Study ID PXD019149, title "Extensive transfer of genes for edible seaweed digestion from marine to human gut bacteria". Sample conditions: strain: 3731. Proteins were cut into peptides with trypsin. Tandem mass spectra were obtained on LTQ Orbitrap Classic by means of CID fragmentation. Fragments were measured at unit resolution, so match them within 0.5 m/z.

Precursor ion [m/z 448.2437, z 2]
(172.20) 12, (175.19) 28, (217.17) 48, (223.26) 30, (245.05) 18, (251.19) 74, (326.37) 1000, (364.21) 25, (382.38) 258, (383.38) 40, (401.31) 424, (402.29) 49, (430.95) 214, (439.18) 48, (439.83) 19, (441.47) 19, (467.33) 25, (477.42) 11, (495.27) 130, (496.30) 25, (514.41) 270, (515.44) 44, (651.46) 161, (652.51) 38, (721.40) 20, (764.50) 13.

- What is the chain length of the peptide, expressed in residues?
  Residues: 7.

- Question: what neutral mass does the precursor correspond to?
  894.473 Da, obtained as 2 × (m/z − 1.00728).

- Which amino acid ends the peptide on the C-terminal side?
  That is arginine (R).

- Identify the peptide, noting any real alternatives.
  MLHIPER
ID confidence: 99%

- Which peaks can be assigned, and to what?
  y1 175.19, y3 401.31, y4 514.41, y5 651.46, y5++ 326.37, b3 382.38, b4 495.27, b6 721.40, b3-H2O 364.21, b4-H2O 477.42, a2 217.17, a4 467.33, b3 M+1 383.38, y3 M+1 402.29, y4 M+1 515.44, y5 M+1 652.51

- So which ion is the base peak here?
  m/z 326.37: y5++, the last 5 residues (HIPER), charge 2+.

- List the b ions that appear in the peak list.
  b3, b4 and b6.